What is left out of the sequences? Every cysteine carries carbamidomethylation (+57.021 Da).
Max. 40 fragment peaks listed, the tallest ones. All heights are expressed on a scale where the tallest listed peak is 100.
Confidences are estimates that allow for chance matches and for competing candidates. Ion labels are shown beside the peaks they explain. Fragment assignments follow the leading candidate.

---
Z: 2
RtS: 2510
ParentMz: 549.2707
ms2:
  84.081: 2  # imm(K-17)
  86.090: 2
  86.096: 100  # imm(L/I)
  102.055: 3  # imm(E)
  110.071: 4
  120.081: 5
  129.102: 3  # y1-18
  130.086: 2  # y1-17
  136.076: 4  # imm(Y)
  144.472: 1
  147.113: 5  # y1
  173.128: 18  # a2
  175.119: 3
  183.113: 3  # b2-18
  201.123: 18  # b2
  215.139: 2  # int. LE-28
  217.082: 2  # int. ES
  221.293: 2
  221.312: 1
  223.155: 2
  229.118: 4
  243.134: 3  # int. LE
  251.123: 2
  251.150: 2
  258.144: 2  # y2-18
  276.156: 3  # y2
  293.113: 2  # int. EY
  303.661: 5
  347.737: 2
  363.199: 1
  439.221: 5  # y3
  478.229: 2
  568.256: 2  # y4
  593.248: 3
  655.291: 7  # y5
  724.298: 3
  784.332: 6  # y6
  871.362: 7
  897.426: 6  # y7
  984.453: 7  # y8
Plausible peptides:
* ISLESEYEK, probability 99%
Molecular formula: C48H76N10O19; Calculated monoisotopic mass: 1096.5288 Da; Matched intensity: 80%; Cleavages seen: 8 of 8; Protein match: Cytochrome c oxidase assembly protein COX16 homolog, mitochondrial (COX16, Q9P0S2); Residues: 61-69; Order not shown by the fragments: none

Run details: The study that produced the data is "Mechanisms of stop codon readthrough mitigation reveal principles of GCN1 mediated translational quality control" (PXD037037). The study's record names Caenorhabditis elegans and Homo sapiens. Enzyme: trypsin. Measured on Q Exactive HF (HCD).